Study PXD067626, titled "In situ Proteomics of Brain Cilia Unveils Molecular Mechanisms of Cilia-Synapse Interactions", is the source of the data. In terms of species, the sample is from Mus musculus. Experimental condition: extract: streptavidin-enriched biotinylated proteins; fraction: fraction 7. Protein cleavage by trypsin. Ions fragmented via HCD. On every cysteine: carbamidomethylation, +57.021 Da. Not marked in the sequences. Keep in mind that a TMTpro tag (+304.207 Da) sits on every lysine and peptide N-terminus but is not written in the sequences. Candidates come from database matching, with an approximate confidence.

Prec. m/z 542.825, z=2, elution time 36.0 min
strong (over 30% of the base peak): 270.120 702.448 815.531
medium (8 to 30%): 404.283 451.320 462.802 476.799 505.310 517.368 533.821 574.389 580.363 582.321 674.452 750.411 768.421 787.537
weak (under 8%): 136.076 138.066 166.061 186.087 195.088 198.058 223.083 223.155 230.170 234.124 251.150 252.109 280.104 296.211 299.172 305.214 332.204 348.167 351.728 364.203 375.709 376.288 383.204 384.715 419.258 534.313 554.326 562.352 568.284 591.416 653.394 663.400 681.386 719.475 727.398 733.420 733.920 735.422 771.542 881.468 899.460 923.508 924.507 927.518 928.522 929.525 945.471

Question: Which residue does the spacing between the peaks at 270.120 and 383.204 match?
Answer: Subtraction gives 113.084, which matches the residue mass of leucine or isoleucine (L/I) (113.084).

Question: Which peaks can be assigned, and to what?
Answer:
  270.120 y3 +HGG
  383.204 y4 +L
  568.284 y6 +GQ
  404.283 b1 +V
  517.368 b2 +L
  574.389 b3 +G
  702.448 b4 +Q
  815.531 b5 +L
  476.799 b6^2 +H
  505.310 b7^2 +G
  252.109 y3-18
  376.288 a1
  674.452 a4
  787.537 a5
  533.821 precursor-18^2
  534.313 precursor-17^2
  186.087 int. GQ
  195.088 int. HG
  223.155 int. LH-28
  251.150 int. LH
  299.172 int. LGQ
  305.214 whole tag

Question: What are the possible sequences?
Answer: VLGQLHGG [0.99]

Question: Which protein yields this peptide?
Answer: Lysyl endopeptidase (Q7M135, Lysobacter enzymogenes), residues 205 to 212; the same sequence is also encoded elsewhere (other genes: 1).

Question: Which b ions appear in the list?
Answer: b1, b2, b3, b4, b5, b6 and b7.

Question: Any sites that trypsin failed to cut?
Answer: It has none.

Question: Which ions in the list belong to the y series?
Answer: y3, y4 and y6.